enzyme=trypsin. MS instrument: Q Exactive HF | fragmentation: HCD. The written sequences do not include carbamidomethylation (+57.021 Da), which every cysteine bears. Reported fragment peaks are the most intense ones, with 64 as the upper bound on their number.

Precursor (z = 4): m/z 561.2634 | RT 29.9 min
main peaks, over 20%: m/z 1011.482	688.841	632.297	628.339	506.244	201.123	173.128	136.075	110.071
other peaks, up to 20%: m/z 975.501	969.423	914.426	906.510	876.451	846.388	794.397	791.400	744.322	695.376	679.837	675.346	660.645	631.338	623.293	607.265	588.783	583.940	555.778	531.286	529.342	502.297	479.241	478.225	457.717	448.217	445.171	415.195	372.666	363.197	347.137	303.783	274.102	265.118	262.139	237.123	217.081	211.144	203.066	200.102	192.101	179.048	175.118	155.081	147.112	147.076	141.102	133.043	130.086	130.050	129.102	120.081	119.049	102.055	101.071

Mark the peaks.
175.118 (y1 +R); 363.197 (y3 +TS); 478.225 (y4 +D); 607.265 (y5 +E); 744.322 (y6 +H); 372.666 (y6²⁺); 914.426 (y8 +GI); 457.717 (y8²⁺); 1011.482 (y9 +P); 506.244 (y9²⁺); 555.778 (y10²⁺ +V); 583.940 (y17³⁺); 265.118 (b2 +YT); 237.123 (a2); 274.102 (internal ASD); 102.055 (imm E); 110.071 (imm H); 136.075 (imm Y)

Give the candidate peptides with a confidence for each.
YTDIHGATASDVPGIHEDTSR
Certainty: confident

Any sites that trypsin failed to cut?
No missed cleavages.